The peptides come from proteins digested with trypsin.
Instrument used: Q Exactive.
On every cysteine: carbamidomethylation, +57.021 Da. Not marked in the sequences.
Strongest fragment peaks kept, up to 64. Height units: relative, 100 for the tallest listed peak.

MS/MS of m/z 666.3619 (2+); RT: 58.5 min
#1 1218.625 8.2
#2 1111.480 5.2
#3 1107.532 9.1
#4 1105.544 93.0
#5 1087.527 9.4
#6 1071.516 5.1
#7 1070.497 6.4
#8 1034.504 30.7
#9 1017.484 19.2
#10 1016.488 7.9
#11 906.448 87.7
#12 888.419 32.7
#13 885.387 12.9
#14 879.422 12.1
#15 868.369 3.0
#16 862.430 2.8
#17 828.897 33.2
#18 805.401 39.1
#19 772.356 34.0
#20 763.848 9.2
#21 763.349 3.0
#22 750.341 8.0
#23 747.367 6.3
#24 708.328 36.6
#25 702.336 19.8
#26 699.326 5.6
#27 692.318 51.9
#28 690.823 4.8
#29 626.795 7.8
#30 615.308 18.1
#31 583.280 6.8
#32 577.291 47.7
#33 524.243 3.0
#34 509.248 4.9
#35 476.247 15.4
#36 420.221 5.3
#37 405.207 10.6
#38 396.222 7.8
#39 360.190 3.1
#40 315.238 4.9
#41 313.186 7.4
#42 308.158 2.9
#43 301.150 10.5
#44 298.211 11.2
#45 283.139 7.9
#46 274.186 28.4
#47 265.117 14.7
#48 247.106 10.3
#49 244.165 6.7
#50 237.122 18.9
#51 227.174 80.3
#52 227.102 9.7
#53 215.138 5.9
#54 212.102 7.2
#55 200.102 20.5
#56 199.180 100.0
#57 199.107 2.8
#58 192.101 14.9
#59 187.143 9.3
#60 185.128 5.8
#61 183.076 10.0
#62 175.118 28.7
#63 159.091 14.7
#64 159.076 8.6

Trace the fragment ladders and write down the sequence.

Charge 2+ and m/z 666.3619 put the neutral mass of the precursor at 1330.709 Da.

y series, C-terminal end first, starting from the mass of water plus a proton (19.018):
y1 175.118: +156.100 = R
y3 405.207: +230.089 = a gap (could be E + T, or M + V, in either order)
y4 476.247: +71.040 = A
y5 577.291: +101.044 = T
y6 692.318: +115.027 = D
y7 805.401: +113.083 = L/I
y8 906.448: +101.047 = T
y9 1034.504: +128.056 = Q
y10 1105.544: +71.040 = A
y11 1218.625: +113.081 = L/I
From the last y ion to the intact peptide (MH+): 113.09 = L/I

b series read N-terminus first; origin at a proton (1.007):
b2 227.174: +226.167 = tentatively L/I + L/I
b3 298.211: +71.037 = A

Partial sequence: LLAQTLDTA{230.089}R. L = Leu or Ile.

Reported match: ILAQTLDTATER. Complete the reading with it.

TE accounts for the 230.089 gap (calc. 230.090).
The peptide's calculated mass is 1330.709 Da.

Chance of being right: 99%
Marked peaks: 175.118 is y1; 405.207 is y3; 476.247 is y4; 577.291 is y5; 692.318 is y6; 805.401 is y7; 906.448 is y8; 1034.504 is y9; 1105.544 is y10; 1218.625 is y11; 227.174 is b2; 298.211 is b3; 1016.488 is y9-H2O; 1017.484 is y9-NH3; 509.248 is y9-NH3++; 1087.527 is y10-H2O; 199.180 is a2; 185.128 is internal LA; 187.143 is internal TL-CO; 200.102 is internal AQ; 215.138 is internal TL; 283.139 is internal AQT-H2O; 301.150 is internal AQT; 313.186 is internal LAQ